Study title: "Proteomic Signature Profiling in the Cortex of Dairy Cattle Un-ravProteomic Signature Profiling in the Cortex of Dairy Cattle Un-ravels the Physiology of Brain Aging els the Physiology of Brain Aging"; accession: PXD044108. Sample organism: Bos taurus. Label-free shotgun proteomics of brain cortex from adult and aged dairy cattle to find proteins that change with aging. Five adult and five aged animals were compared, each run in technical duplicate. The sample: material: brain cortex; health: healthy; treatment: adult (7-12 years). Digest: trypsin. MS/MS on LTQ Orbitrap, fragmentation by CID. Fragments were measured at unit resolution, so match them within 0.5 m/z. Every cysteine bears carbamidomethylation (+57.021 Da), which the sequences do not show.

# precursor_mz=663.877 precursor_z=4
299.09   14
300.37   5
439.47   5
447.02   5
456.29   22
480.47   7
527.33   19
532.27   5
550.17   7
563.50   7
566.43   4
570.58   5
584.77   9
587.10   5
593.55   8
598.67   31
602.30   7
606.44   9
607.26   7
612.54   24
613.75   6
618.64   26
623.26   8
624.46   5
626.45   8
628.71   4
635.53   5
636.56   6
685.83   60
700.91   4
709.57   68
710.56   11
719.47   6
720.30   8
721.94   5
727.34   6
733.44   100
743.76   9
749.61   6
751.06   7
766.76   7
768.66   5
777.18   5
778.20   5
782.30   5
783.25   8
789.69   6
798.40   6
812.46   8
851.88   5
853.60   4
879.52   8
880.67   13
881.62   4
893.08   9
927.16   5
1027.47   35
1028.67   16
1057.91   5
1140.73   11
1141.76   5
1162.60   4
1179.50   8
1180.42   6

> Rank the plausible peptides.
* RGDHPWIPKPVQIATSSLAAAPALR (95%)

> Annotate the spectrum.
- 456.29: y(4)
- 527.33: y(5)
- 598.67: y(6)
- 612.54: y(13)-H2O^2+
- 685.83: y(14)^2+ or b(19)^3+
- 709.57: b(20)^3+
- 733.44: b(21)^3+
- 783.25: y(16)^2+ or b(23)-H2O^3+
- 1162.60: y(22)^2+